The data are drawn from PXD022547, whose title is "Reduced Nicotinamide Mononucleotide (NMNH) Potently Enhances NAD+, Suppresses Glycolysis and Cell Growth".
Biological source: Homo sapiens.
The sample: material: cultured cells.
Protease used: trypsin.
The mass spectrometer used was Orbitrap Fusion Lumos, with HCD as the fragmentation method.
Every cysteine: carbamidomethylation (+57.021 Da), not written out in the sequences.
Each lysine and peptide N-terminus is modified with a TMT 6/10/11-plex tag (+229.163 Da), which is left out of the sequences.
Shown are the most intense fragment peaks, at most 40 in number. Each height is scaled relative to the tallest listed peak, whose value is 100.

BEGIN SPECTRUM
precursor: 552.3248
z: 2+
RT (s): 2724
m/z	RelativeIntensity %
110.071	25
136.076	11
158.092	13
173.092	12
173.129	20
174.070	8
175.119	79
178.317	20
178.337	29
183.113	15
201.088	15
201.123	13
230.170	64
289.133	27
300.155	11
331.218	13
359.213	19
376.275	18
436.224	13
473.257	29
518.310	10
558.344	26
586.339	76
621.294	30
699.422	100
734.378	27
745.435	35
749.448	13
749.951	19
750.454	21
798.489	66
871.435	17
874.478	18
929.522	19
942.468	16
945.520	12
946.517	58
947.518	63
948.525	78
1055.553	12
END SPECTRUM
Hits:
* ENILVMR (prob. 0.99)
Chemical formula: C45[13C]4H87N12[15N]O13S; Calculated monoisotopic mass: 1102.6372 Da; Error: -1.9 ppm; Matched intensity: 49%; Bond coverage: 6 of 6; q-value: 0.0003; Protein match: Pre-mRNA-splicing regulator WTAP (WTAP, Q15007); Position in protein: 73-79; Species: Homo sapiens; Measured neutral mass: 1102.635 Da; Order not fixed by the main ion series: none
Assignments:
- 175.119: y1
- 518.310: y4
- 745.435: y6
- 359.213: b1
- 473.257: b2
- 586.339: b3
- 699.422: b4
- 798.489: b5
- 929.522: b6
- 158.092: y1-NH3
- 289.133: y2-NH3
- 331.218: a1
- 558.344: a3
- 230.170: tag ion